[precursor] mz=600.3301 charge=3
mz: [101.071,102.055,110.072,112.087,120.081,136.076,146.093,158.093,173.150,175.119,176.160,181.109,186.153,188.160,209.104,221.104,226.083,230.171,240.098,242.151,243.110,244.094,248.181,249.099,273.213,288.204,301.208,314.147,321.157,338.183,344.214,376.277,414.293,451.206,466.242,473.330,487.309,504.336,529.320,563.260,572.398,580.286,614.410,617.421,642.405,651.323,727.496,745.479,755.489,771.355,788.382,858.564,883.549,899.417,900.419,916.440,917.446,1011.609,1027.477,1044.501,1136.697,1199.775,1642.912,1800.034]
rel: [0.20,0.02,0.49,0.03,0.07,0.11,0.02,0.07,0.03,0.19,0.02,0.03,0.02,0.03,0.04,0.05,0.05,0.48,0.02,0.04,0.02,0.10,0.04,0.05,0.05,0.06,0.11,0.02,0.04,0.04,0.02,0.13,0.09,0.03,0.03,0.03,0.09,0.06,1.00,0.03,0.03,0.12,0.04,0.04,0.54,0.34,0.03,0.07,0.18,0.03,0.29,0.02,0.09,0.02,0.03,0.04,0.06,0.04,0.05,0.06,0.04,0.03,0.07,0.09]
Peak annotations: 175.119: y(1) +R; 338.183: y(2) +Y; 466.242: y(3) +Q; 580.286: y(4) +N; 651.323: y(5) +A; 788.382: y(6) +H; 916.440: y(7) +Q; 1044.501: y(8) +Q; 301.208: b(1) +[TMT6plex]-A; 414.293: b(2) +L; 529.320: b(3) +D; 642.405: b(4) +L; 755.489: b(5) +L; 883.549: b(6) +Q; 1011.609: b(7) +Q; 158.093: y(1)-NH3; 321.157: y(2)-NH3; 563.260: y(4)-NH3; 771.355: y(6)-NH3; 899.417: y(7)-NH3; 1027.477: y(8)-NH3; 273.213: a(1); 614.410: a(4); 727.496: a(5); 181.109: HA-CO internal; 209.104: HA internal; 242.151: LQ internal; 243.110: NQ internal; 314.147: ANQ internal; 451.206: QHAN internal; 101.071: immonium Q; 110.072: immonium H; 112.087: immonium R-NH3; 136.076: immonium Y; 230.171: whole tag
Top candidate: [TMT6plex]-ALDLLQQHANQYR (prob. 0.99)
Monoisotopic mass: 1797.9689 Da; Explained intensity: 78%; Backbone bonds with an ion: 12 of 12; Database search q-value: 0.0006

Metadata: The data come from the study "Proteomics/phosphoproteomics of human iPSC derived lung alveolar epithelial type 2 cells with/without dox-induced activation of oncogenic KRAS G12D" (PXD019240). This one is from Homo sapiens. Experimental condition: strain: iPSC line with NKX2-1 GFP and SFTPC tdTomato reporters; material: iPSC-derived alveolar epithelial type 2 cells; genotype: doxycycline-inducible KRAS G12D in AAVS1; extract: whole proteome; tmt mix: doxycycline vs vehicle. The sample was digested using trypsin. The instrument used was Q Exactive HF-X. Peaks come from MaxQuant's processed lists, in which most multiply charged fragments are given as 1+.